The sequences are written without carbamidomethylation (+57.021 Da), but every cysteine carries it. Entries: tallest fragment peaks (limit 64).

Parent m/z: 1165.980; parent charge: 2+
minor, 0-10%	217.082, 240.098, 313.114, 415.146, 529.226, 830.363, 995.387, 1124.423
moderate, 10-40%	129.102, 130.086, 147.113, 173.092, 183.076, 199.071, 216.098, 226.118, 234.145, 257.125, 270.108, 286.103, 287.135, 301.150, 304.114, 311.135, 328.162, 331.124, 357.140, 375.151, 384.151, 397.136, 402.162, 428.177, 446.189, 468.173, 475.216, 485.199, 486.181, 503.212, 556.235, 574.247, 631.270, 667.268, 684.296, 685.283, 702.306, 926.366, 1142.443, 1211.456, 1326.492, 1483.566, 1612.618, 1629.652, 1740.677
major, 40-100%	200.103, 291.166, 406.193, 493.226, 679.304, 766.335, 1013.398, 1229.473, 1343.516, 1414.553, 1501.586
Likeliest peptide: AQSDTAQQSANSESCSWSDGSK, probability 99%
Chemical formula: C90H139N29O42S; Monoisotopic mass: 2329.9353 Da; Explained intensity: 89%; Backbone bonds with an ion: 20 of 21; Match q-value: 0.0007; Measured neutral mass: 2329.945 Da
Interpreted peaks: 147.113 [y1]; 234.145 [y2]; 291.166 [y3]; 406.193 [y4]; 493.226 [y5]; 679.304 [y6]; 766.335 [y7]; 926.366 [y8]; 1013.398 [y9]; 1142.443 [y10]; 1229.473 [y11]; 1343.516 [y12]; 1414.553 [y13]; 1501.586 [y14]; 1629.652 [y15]; 200.103 [b2]; 287.135 [b3]; 402.162 [b4]; 503.212 [b5]; 574.247 [b6]; 702.306 [b7]; 830.363 [b8]; 129.102 [y1-H2O]; 130.086 [y1-NH3]; 475.216 [y5-H2O]; 995.387 [y9-H2O]; 1124.423 [y10-H2O]; 1211.456 [y11-H2O]; 1326.492 [y12-NH3]; 1483.566 [y14-H2O]; 1612.618 [y15-NH3]; 1740.677 [y16-NH3]; 183.076 [b2-NH3]; 270.108 [b3-NH3]; 384.151 [b4-H2O]; 485.199 [b5-H2O]; 486.181 [b5-NH3]; 556.235 [b6-H2O]; 684.296 [b7-H2O]; 685.283 [b7-NH3]; 173.092 [int TA]; 199.071 [int DT-H2O]; 216.098 [int QS]; 217.082 [int DT]; 257.125 [int QQ]; 286.103 [int SDT-H2O]; 301.150 [int TAQ]; 304.114 [int SDT]; 313.114 [int QSD-H2O]; 328.162 [int AQQ]; 331.124 [int QSD]; 375.151 [int SDTA]

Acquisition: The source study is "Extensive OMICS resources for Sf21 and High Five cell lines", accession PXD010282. Species listed for the study: Spodoptera frugiperda and Trichoplusia ni. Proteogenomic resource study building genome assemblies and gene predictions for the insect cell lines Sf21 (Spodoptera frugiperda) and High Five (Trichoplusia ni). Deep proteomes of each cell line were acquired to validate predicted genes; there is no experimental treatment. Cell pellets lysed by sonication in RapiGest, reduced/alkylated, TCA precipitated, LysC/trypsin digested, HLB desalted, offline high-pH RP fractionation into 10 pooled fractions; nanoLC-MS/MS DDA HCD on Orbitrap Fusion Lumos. Sample conditions: strain: Sf21; material: cells; extract: tryptic peptides, high pH reversed-phase prefractionated; method: MaxQuant Andromeda peak list, HCD FTMS. Protease: trypsin. Fragment m/z values are singly charged equivalents where a charge could be assigned, and as recorded otherwise.